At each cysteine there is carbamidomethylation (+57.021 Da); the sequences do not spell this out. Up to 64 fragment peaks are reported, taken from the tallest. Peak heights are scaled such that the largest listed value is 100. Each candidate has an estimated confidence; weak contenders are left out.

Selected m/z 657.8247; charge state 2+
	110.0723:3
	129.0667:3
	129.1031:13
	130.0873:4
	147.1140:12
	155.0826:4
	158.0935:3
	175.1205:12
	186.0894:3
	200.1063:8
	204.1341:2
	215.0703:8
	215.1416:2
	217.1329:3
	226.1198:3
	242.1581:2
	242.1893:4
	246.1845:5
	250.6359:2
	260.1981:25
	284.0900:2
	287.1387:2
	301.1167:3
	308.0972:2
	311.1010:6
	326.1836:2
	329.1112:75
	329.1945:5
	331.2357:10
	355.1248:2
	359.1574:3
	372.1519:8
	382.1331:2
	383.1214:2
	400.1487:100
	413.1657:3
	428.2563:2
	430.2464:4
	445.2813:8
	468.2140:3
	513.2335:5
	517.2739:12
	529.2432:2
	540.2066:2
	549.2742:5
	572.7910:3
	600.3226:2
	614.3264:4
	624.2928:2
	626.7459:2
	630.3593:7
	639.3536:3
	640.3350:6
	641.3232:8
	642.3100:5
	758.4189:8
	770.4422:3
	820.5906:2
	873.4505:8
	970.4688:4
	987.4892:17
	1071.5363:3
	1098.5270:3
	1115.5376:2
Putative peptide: AGAQNDQLSTGPR
Conf.: confident
Also possible: none
PTMs: none
Formula: C52H87N19O21
Calculated mass: 1313.6324 Da
Cleavages seen: 10 of 12
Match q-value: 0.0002
Protein match: Homeobox protein Nkx-3.1 (NKX3-1, Q99801)
Location: 69-81
Measured neutral mass: 1313.635 Da
Stretches of unproven order: A1-G2, G11-P12
What each peak is: b2 (129.0667), y1-NH3 (158.0935), y1 (175.1205), b3 (200.1063), y3 (329.1945), y4 (430.2464), y5 (517.2739), b6-NH3 (540.2066), y10-H2O 2+ (549.2742), y6 (630.3593), y7 (758.4189), y8 (873.4505), y9-NH3 (970.4688), y9 (987.4892), y10-NH3 (1098.5270), y10 (1115.5376)

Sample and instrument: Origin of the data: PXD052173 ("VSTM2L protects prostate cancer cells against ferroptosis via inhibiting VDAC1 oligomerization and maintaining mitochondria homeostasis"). Sample organism: Homo sapiens. Anti-Flag immunoprecipitation with protein A/G agarose from LNCaP lysates, SDS-PAGE, Coomassie staining, excision of differential bands, in-gel digestion; LC-MS/MS on Q Exactive HF. The sample: strain: LNCaP; material: cells; health: prostate cancer; genotype: overexpression of Flag-VDAC1; treatment: anti-Flag pull-down of VDAC1; extract: anti-Flag immunoprecipitate, gel bands. Proteolytic enzyme: trypsin. Instrument: Q Exactive HF, HCD.